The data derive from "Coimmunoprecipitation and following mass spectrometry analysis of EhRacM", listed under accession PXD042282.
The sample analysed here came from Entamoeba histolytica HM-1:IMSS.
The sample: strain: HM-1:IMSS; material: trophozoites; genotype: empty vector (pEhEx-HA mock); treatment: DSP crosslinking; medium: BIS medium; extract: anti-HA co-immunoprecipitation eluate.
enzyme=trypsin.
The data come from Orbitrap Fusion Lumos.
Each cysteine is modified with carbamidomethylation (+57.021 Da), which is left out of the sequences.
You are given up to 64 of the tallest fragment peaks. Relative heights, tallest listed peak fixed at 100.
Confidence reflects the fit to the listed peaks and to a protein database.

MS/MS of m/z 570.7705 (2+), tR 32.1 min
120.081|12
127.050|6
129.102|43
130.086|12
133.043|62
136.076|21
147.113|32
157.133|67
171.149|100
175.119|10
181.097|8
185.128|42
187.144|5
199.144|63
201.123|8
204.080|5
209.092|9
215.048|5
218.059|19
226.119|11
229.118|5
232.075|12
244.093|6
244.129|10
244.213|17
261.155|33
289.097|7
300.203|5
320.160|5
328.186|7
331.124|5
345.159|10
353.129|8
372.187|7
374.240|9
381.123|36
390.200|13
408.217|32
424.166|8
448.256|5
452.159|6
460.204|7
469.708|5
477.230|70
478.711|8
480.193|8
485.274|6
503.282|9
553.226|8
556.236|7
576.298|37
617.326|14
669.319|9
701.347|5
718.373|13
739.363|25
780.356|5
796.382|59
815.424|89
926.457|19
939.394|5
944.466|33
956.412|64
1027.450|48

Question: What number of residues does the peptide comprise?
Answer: Peptide length = 10 residues.

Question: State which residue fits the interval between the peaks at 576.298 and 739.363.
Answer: The separation is 163.065, consistent with tyrosine (Y) at residue mass 163.063.

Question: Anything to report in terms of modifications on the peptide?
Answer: The answer is no.

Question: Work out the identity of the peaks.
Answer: 129.102 = y1-H2O | 130.086 = y1-NH3 | 133.043 = Imm-C(cam) | 136.076 = Imm-Y | 147.113 = y1 | 157.133 = a2 | 185.128 = b2 | 204.080 = internal AC-CO | 218.059 = internal CG | 232.075 = internal AC | 244.093 = internal EN | 244.129 = y2-NH3 | 261.155 = y2 | 289.097 = internal ACG | 320.160 = internal GYV | 331.124 = internal SEN | 345.159 = b3 | 372.187 = y3-H2O | 381.123 = internal CGY | 390.200 = y3 | 452.159 = internal ACGY | 460.204 = y4-NH3 | 469.708 = y8-H2O++ | 477.230 = y4 | 478.711 = y8++ | 480.193 = internal CGYV | 576.298 = y5 | 739.363 = y6 | 796.382 = y7 | 939.394 = y8-NH3 | 956.412 = y8 | 1027.450 = y9

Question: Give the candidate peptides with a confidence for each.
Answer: IACGYVSENK (0.99)

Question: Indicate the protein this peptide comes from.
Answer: Uncharacterized protein (EHI_177500, C4LY53), residues 69 to 78.

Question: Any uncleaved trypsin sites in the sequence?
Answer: No missed cleavages.

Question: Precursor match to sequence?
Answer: We calculate m/z 570.7713, so the error is -1.5 ppm.